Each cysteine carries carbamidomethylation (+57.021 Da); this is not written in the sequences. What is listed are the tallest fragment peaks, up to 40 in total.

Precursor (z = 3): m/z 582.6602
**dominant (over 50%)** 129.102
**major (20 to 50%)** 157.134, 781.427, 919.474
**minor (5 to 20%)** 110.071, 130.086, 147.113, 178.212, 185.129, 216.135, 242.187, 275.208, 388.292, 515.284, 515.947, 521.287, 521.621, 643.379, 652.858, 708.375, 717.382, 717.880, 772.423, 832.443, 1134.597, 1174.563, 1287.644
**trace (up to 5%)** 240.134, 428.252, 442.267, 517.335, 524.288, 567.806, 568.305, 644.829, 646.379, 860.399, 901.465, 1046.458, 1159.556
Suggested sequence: not identified
Observed mass: 1744.959 Da

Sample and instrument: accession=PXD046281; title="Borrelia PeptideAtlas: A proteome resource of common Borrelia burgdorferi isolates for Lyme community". Origin (species): Borreliella burgdorferi. Recorded for this sample: run type: fraction series; strain: B31-5A4; extract: total proteome, high pH reversed-phase fractionation; fraction: fraction 14.